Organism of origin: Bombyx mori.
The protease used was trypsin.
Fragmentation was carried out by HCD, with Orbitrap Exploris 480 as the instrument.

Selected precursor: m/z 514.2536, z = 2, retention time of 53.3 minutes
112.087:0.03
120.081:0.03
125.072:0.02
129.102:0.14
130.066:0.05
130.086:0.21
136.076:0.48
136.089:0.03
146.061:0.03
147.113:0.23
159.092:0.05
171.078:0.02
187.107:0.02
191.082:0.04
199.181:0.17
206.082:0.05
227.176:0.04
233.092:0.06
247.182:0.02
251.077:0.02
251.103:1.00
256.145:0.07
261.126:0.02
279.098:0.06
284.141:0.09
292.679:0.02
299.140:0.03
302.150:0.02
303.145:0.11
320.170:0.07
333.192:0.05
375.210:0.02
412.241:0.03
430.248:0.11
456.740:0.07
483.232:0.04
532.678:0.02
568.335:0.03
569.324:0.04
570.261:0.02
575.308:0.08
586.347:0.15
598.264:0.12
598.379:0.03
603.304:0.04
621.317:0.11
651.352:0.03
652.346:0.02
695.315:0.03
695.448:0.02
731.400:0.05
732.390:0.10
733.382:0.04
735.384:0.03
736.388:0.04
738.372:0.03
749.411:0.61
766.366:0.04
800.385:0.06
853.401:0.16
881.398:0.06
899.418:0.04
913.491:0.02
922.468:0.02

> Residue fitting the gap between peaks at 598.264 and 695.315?
Peak-to-peak difference 97.051; matches proline (P), residue mass 97.053.

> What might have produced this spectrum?
DYYRPWK
Match probability: 99%
Could also be: -

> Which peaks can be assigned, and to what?
imm(R-NH3) = 112.087; y1-H2O = 129.102; y1-NH3 = 130.086; imm(Y) = 136.076; y1 = 147.113; imm(W) = 159.092; a2 = 251.103; PW-CO internal = 256.145; b2 = 279.098; PW internal = 284.141; YR internal = 320.170; y2 = 333.192; y5^2 = 375.210; y3 = 430.248; y6^2 = 456.740; y4-H2O = 568.335; y4-NH3 = 569.324; y4 = 586.347; b4 = 598.264; YRPW internal = 603.304; b5 = 695.315; y5-NH3 = 732.390; y5 = 749.411; a6 = 853.401; b6 = 881.398

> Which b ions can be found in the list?
b2, b4, b5 and b6.

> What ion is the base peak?
m/z 251.103 represents a2, namely the first 2 residues (DY), charge 1+, minus CO.

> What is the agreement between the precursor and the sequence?
theoretical_mz=514.2534; error=+0.3 ppm.

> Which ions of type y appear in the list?
y1, y2, y3, y4, y5 and y6.